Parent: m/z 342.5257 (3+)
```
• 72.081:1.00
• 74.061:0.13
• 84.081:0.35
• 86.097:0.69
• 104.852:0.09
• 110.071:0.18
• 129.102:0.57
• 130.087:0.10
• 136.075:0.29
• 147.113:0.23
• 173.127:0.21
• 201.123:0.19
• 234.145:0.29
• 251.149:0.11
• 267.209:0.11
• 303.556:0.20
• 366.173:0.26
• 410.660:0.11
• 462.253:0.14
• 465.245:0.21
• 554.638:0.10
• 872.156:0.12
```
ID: HLDVVDLSK
Estimated probability: 99%
Could also be: n/a
Modifications: none
Chemical formula: C45H76N12O15
Calculated mass: 1024.5553 Da
Mass error: -0.0 ppm
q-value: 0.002
Neutral mass: 1024.555 Da
Peak identities:
72.081 imm V
74.061 y1^2
84.081 imm K-NH3
86.097 imm L/I
110.071 imm H
129.102 y1-H2O
130.087 y1-NH3
147.113 y1
173.127 int(LS-CO)
201.123 int(LS)
234.145 y2
251.149 b2
366.173 b3
462.253 y4
465.245 b4

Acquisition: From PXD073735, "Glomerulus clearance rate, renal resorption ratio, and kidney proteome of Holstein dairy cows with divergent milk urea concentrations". organism=Bos taurus. Sample details: strain: German Holstein; material: kidney cortex and medulla; medium: total mixed ration, 15% crude protein. The sample was digested using trypsin. Tandem mass spectra were obtained on Q Exactive HF.